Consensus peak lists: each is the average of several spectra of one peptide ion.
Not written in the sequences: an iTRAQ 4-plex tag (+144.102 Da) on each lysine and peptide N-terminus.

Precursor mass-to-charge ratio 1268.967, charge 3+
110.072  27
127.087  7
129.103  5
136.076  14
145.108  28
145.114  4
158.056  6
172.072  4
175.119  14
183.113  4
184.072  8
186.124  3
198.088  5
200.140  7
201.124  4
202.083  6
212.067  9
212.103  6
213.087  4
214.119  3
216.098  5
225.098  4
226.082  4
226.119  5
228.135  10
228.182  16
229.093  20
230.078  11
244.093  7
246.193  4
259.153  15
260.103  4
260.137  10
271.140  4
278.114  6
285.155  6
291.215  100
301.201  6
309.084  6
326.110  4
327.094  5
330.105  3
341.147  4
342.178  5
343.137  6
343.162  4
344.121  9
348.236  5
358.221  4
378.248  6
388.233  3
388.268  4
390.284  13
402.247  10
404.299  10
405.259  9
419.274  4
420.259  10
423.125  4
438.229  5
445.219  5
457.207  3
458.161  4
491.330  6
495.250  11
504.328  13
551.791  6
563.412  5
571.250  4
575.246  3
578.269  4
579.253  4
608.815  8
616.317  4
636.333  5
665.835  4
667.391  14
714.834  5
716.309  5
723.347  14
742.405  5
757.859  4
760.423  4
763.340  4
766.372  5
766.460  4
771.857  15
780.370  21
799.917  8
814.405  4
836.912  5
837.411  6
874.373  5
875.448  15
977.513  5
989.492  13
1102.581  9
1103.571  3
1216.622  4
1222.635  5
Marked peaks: y1 = 291.215, tag ion = 145.108, b11++ = 780.370, b11-NH3++ = 771.857, b5 = 875.448, Y immonium = 136.076, y4 = 667.391, b10++ = 723.347, y3 = 504.328, b6 = 989.492, y2 = 390.284, b6++ = 495.250, b1 = 260.137, b7 = 1102.581, internal-NND = 344.121, b8++ = 608.815, b7++ = 551.791, b12++ isotope = 837.411, internal-NNN = 343.137, b12++ = 836.912, y7-NH3 = 977.513, b4-H2O = 742.405, y9 = 1222.635, b10-NH3++ = 714.834, b5++ = 438.229, internal-NIN = 342.178, internal-NNDN = 458.161, b9++ = 665.835, b8 = 1216.622, b4 = 760.423, internal-DNI = 343.162, internal-KNND = 616.317, y5 = 766.460, internal-NDNI = 457.207, b7 isotope = 1103.571
Putative peptide: DKNNDNINNDNIIINNDNNINNNNVYNVK (very strong)
Chemical formula: C149[13C]9H254N49[15N]3O57 | Bond coverage: 16 of 28 | Order not fixed by the main ion series: K2-N4, I13-I20

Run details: Sample from Plasmodium falciparum. Spectra were acquired by HCD fragmentation.